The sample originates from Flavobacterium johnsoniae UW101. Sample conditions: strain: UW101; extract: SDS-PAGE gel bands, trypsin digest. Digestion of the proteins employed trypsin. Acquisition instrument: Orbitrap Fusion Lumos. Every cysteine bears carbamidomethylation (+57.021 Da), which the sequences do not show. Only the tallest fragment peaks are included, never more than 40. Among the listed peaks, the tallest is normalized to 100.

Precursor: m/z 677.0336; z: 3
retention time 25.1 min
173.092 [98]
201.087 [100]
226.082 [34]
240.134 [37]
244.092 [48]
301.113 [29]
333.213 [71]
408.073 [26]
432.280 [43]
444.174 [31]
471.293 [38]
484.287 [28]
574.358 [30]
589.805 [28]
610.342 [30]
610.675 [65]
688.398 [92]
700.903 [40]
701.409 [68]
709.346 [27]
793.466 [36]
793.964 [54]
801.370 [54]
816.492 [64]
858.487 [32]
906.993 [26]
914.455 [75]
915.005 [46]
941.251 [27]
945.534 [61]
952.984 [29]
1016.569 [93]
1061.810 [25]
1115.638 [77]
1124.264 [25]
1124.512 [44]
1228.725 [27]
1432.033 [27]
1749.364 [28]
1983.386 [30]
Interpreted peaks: 333.213 -> y3 +SVK | 432.280 -> y4 +V | 574.358 -> y6 +AA | 688.398 -> y7 +N | 816.492 -> y8 +K | 945.534 -> y9 +E | 1016.569 -> y10 +A | 1115.638 -> y11 +V | 1228.725 -> y12 +I | 700.903 -> y14++ +TA | 793.466 -> y16++ +GK | 915.005 -> y18++ +NE | 610.342 -> y18+++ | 201.087 -> b2 +AE | 444.174 -> b4 +NE | 801.370 -> b8 | 914.455 -> b9 +I | 173.092 -> a2 | 226.082 -> int. EN-H2O | 244.092 -> int. EN | 301.113 -> int. NEG | 610.675 -> y18+++ 13C | 701.409 -> y14++ 13C | 793.964 -> y16++ 13C
Candidate: AENEGKTAIVAEKNAAVSVK
Confidence: very high, 99%
Modified residues: none
Chemical formula: C86H149N25O31
Monoisotopic mass: 2028.0851 Da
Error: -3.0 ppm
Bonds covered: 12 of 19
Species: Flavobacterium johnsoniae
Neutral mass: 2028.079 Da
Stretches of unproven order: A1-E2, N3-E4, G5-K6, T7-A8, S18-K20